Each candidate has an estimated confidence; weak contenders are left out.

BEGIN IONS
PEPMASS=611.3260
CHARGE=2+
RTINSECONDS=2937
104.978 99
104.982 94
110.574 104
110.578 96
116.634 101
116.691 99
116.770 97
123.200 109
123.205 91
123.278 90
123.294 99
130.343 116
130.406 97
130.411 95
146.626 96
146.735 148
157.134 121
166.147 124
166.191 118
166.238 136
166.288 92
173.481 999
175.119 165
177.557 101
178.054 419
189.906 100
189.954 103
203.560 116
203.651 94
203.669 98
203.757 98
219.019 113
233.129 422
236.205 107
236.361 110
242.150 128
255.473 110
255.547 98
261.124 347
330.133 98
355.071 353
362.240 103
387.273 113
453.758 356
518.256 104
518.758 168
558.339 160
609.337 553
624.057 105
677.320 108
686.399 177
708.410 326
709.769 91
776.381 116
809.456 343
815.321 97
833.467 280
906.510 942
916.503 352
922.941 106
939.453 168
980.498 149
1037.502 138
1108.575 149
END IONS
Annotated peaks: 175.119: y1, 387.273: y3, 558.339: y5, 686.399: y6, 833.467: y7, 980.498: y8, 1108.575: y9, 242.150: b2, 916.503: y8-CH4SO
Interpretation: IQM(+15.99)FQGNVIR (prob. 90%)
Modified residues: oxidation on M3 | Formula: C53H88N16O15S | Intensity explained: 14% | Bond coverage: 7 of 9 | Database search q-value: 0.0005 | Species: Nitratidesulfovibrio vulgaris | Neutral mass: 1220.637 Da
Further peaks fit a co-eluting peptide: LSDPTVSFVTR (2+, m/z 611.33): 609.337: y5, 708.410: y6, 809.456: y7, 906.510: y8

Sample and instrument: The sample was prepared from Nitratidesulfovibrio vulgaris str. Hildenborough. Conditions of this sample: strain: Hildenborough DSM 644; material: whole cell pellet; treatment: no sulfamethoxazole; dose: 0 µM; medium: hydrogen, acetate, sulfate; time: day 31, late stationary phase; extract: tryptic digest of crude extract. enzyme=trypsin. Instrument used: Orbitrap Fusion. Fragmentation used: HCD.